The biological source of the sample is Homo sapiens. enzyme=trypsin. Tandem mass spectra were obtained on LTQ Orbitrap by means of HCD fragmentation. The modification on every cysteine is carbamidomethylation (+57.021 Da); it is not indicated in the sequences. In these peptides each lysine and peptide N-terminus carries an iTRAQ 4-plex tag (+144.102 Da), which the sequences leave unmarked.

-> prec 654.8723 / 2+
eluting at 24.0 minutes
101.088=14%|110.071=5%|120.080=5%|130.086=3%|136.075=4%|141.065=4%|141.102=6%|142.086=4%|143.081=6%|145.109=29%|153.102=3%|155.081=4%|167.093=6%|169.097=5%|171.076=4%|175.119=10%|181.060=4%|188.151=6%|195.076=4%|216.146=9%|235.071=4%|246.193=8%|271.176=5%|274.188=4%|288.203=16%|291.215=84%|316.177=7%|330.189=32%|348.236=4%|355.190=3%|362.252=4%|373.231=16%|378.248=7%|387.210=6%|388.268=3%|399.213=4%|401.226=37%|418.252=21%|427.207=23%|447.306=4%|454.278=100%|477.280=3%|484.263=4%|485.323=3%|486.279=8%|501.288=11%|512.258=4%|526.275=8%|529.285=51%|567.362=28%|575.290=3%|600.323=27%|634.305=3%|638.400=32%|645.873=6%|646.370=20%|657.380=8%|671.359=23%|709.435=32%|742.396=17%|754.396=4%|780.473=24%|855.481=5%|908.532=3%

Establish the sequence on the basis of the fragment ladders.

At charge 2+, a precursor m/z of 654.8723 gives a neutral mass of 1307.730 Da.

y ions in order from the C-terminus, measured from water plus a proton (19.018):
y1 291.215: +272.197 = K(+144.10)
y2 454.278: +163.063 = Y
y3 567.362: +113.084 = L/I
y4 638.400: +71.038 = A
y5 709.435: +71.035 = A
y6 780.473: +71.038 = A
y7 908.532: +128.059 = Q
From the end of the y ladder to the whole peptide (MH+): 400.21 = a mass that would fit Q + Q, after taking off the terminal +144.10

We read the b series from the N-terminus, starting from a proton (1.007):
b1 216.146: +215.139 = A with the terminal +144.10
b2 330.189: +114.043 = N
b3 401.226: +71.037 = A
b4 529.285: +128.059 = Q
b5 600.323: +71.038 = A
b6 671.359: +71.036 = A
b7 742.396: +71.037 = A
b8 855.481: +113.085 = L/I
Subtracting water and the last b ion from MH+: 435.25 = a mass that would fit K(+144.10) + Y

The sequence assigned to this spectrum is ANAQAAALYK, and its computed mass is 1307.744 Da. Caveat: nothing in these steps tells L from I.

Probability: 90%
Ion assignments: 136.075: imm Y, 143.081: internal AA, 145.109: intact tag, 188.151: a1, 216.146: b1, 274.188: y1-NH3, 291.215: y1, 330.189: b2, 373.231: a3, 401.226: b3, 454.278: y2, 501.288: a4, 512.258: b4-NH3, 529.285: b4, 567.362: y3, 600.323: b5, 638.400: y4, 645.873: precursor-H2O++, 646.370: precursor-NH3++, 671.359: b6, 709.435: y5, 742.396: b7, 780.473: y6, 855.481: b8, 908.532: y7